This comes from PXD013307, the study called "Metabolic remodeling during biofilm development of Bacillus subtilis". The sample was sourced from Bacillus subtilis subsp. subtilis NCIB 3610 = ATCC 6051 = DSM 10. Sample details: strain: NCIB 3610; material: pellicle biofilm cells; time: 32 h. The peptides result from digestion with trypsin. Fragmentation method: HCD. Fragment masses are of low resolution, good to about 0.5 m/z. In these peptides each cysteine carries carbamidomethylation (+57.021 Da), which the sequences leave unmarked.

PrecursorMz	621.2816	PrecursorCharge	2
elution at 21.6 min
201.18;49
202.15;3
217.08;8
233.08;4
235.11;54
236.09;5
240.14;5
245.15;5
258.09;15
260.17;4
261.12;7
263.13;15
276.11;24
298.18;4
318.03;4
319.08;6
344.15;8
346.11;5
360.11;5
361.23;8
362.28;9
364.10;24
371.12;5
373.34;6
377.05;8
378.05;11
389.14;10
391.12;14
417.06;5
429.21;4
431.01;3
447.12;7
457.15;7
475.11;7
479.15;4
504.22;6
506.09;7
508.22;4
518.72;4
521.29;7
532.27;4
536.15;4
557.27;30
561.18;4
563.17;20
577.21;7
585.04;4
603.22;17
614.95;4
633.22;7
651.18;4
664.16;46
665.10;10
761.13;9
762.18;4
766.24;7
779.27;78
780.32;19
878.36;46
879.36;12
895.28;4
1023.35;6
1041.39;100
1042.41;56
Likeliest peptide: TVYVDTGDDEK
Confidence: 99%
Chemical formula: C52H80N12O23
Mass error: +2.2 ppm
Explained intensity: 60%
Taxon: Bacillus subtilis
Neutral mass: 1240.549 Da
Labelled peaks:
201.18 b2
258.09 y2-H2O
276.11 y2
346.11 b3-H2O
364.10 b3
391.12 y3
506.09 y4
521.29 y9 2+
563.17 y5
664.16 y6
665.10 y6 isotope
779.27 y7
780.32 y7 isotope
878.36 y8
879.36 y8 isotope
1023.35 y9-H2O
1041.39 y9
1042.41 y9 isotope